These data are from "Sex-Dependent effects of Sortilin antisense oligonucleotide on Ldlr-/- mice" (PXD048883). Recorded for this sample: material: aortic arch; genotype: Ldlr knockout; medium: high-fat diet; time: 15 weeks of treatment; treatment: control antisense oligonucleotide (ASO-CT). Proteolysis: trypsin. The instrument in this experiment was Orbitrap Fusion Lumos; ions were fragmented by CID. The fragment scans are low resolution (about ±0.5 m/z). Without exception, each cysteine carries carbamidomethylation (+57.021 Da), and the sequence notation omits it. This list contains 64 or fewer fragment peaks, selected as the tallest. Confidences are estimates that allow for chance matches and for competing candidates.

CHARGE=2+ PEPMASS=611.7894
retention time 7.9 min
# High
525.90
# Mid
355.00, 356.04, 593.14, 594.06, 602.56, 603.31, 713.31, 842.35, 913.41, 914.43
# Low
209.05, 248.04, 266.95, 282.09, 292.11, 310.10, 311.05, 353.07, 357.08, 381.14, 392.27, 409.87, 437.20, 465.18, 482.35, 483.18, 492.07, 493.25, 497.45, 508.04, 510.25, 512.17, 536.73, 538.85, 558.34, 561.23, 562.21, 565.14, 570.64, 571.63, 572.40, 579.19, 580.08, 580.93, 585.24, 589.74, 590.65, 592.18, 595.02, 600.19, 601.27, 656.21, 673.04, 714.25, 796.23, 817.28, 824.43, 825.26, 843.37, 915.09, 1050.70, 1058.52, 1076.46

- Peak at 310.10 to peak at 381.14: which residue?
  The observed gap, 71.04, agrees with the residue mass of alanine (A), 71.04.

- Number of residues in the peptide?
  Residue count: 12.

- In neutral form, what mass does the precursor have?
  M = (m/z − 1.00728) × 2 = 1221.564 Da.

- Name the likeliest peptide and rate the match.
  TAHAEGYTSSAK
Certainty: very strong
Alternative assignments: none found

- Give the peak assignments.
  b3-H2O 292.11, b3 310.10, b4 381.14, y5 493.25, b5 510.25, y10++ 525.90, y11++ 561.23, parent-H2O++ 602.56, y6 656.21, y7 713.31, y7 isotope 714.25, y8-H2O 824.43, y8 842.35, y8 isotope 843.37, y9 913.41, y9 isotope 914.43, b11-H2O 1058.52, b11 1076.46

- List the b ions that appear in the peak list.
  b3, b4, b5 and b11.